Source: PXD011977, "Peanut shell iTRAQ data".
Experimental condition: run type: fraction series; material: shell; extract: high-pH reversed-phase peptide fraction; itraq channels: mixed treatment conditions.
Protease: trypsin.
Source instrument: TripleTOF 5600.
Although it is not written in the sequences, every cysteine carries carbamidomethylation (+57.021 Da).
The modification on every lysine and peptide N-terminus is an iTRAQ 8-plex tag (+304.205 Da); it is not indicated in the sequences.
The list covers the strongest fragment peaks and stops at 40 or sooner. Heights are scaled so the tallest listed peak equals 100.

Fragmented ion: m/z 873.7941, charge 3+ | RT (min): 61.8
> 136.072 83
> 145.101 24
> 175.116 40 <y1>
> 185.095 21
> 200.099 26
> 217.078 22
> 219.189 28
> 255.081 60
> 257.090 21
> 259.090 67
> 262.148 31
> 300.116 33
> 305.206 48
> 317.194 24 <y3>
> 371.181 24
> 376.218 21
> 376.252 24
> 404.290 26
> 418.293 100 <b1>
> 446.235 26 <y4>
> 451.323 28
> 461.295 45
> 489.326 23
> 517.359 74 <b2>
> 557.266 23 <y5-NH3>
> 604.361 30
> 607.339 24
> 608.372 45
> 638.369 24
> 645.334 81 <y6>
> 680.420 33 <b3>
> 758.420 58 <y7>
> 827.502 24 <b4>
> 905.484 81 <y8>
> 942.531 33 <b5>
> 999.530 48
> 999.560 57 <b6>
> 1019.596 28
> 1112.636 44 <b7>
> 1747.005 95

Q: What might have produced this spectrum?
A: LVYFDGLTTDTALFIAQEAAR, 0.99

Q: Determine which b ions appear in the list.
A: b1, b2, b3, b4, b5, b6 and b7.